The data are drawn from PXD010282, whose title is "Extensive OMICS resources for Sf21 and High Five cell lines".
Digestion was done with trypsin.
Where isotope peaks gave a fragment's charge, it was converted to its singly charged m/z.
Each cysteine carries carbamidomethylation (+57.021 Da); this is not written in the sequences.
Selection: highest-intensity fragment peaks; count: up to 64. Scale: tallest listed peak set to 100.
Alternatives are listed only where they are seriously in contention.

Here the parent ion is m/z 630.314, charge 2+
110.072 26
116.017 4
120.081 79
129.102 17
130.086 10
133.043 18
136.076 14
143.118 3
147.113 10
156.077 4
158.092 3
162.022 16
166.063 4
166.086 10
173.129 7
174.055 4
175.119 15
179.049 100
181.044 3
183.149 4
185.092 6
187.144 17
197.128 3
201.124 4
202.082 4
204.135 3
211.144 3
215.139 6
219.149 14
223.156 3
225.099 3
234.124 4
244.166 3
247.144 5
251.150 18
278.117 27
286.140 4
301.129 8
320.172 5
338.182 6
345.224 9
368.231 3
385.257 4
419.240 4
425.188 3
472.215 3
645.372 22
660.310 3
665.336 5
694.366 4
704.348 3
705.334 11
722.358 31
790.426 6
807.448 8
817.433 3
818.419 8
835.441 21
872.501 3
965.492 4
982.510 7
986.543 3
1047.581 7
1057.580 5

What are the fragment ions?
179.049 [y1], 278.117 [y2], 425.188 [y3], 251.150 [b2], 338.182 [b3], 665.336 [b6], 722.358 [b7], 835.441 [b8], 982.510 [b9], 320.172 [b3-H2O], 419.240 [b4-H2O], 704.348 [b7-H2O], 705.334 [b7-NH3], 817.433 [b8-H2O], 818.419 [b8-NH3], 965.492 [b9-NH3], 223.156 [a2], 694.366 [a7], 807.448 [a8], 219.149 [int. FV-CO], 225.099 [int. HS], 247.144 [int. FV], 110.072 [imm H], 120.081 [imm F], 133.043 [imm C(cam)]

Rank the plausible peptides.
LHSVNNGIFVC, probability 99%

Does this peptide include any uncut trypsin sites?
Missed cleavages: none.